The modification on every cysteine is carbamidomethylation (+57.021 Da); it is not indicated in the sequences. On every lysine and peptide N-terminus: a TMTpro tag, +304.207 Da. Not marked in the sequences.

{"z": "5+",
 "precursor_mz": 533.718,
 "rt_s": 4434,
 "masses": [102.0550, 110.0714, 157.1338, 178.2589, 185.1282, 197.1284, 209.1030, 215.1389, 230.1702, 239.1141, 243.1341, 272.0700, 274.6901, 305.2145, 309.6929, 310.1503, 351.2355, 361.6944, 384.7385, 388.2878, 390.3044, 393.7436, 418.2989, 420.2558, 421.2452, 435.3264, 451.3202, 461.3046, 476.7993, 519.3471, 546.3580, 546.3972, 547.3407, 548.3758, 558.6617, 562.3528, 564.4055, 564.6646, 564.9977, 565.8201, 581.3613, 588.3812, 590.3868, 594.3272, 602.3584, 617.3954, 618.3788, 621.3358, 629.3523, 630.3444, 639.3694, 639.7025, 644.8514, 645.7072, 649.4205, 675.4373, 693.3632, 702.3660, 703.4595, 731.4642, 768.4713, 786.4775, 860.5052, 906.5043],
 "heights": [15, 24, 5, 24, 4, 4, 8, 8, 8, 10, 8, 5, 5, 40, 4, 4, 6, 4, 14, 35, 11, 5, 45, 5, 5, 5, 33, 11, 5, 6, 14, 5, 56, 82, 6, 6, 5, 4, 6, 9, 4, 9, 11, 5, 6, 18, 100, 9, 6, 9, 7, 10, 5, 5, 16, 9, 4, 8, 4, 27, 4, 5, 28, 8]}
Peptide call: LEALELKECLAHTPK (very strong, 99%)
Modifications: only the fixed ones | Explained intensity: 74% | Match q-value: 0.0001 | From protein: Glutathione S-transferase omega-1 (Gsto1, O09131) | Position in protein: 183-197 | Organism: Mus musculus | Observed mass: 2663.554 Da
Assigned peaks: [(618.3788, "b3"), (548.3758, "y2"), (547.3407, "b2"), (418.2989, "b1"), (305.2145, "cleaved tag"), (451.3202, "y1"), (860.5052, "b5"), (731.4642, "b4"), (110.0714, "immonium H"), (649.4205, "y3"), (102.0550, "immonium E"), (384.7385, "y4-H2O++"), (390.3044, "a1"), (590.3868, "a3"), (239.1141, "internal HT"), (630.3444, "y8++"), (621.3358, "y8-H2O++"), (565.8201, "y7++"), (675.4373, "internal ELK"), (215.1389, "internal LE-CO"), (243.1341, "internal LE"), (209.1030, "internal AH"), (562.3528, "internal KE"), (602.3584, "y10+++"), (564.9977, "y9+++ 13C"), (519.3471, "a2"), (157.1338, "internal AL-CO"), (786.4775, "y4"), (274.6901, "y2++"), (420.2558, "y5-H2O++"), (476.7993, "y6-H2O++"), (393.7436, "y4++"), (546.3972, "internal LK"), (185.1282, "internal AL"), (768.4713, "y4-H2O"), (310.1503, "internal AHT"), (564.6646, "y9+++")]

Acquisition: Source species: Mus musculus. Experimental condition: material: heart. Enzymatic digestion was performed using trypsin. Acquired on Orbitrap Fusion Lumos with HCD.